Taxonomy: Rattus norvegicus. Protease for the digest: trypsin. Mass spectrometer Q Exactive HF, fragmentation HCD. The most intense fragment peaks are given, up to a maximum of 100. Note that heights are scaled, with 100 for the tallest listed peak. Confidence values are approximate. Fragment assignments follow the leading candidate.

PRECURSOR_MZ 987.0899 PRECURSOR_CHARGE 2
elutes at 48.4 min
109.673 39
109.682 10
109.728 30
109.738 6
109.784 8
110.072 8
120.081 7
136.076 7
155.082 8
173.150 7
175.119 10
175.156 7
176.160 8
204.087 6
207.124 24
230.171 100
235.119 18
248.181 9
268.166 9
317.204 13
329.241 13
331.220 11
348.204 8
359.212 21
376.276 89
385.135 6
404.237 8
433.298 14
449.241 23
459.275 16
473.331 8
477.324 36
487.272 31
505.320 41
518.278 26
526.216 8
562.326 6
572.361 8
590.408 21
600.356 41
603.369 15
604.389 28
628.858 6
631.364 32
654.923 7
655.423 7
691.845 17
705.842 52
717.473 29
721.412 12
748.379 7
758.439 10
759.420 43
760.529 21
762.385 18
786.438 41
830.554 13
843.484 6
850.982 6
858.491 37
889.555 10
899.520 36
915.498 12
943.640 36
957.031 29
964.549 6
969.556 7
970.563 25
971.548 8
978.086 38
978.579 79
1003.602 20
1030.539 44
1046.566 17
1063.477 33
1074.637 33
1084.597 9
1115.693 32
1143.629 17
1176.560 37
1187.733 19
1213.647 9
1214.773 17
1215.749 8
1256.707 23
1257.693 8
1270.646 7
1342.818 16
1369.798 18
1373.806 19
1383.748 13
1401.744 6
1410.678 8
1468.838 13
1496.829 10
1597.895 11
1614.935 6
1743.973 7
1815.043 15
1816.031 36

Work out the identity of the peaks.
| m/z | ion |
|---|---|
| 376.276 | y1 +K[+229.1629] |
| 505.320 | y2 +E |
| 604.389 | y3 +V |
| 717.473 | y4 +L |
| 830.554 | y5 +I |
| 943.640 | y6 +L |
| 1115.693 | y8 +GD |
| 1214.773 | y9 +V |
| 1342.818 | y10 +Q |
| 317.204 | b1 +[+229.1629]-S |
| 404.237 | b2 +S |
| 518.278 | b3 +N |
| 631.364 | b4 +I |
| 759.420 | b5 +Q |
| 858.491 | b6 +V |
| 1030.539 | b8 +GD |
| 1143.629 | b9 +L |
| 1256.707 | b10 +I |
| 1369.798 | b11 +L |
| 1597.895 | b13 +VE |
| 603.369 | a4 |
| 978.086 | parent-H2O^2+ |
| 978.579 | parent-NH3^2+ |
| 230.171 | whole tag |

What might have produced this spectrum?
#1 [+229.1629]-SSNIQVGDLILVEK[+229.1629]	very high

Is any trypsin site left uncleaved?
Zero missed sites.

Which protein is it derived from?
Phospholipid-transporting ATPase (Atp9a, A0A8I6GI47), residues 210 to 223; number of other genes with the same peptide: 1.

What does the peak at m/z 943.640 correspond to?
Assignment for m/z 943.640: y6, i.e. the last 6 residues (LILVEK), charge 1+.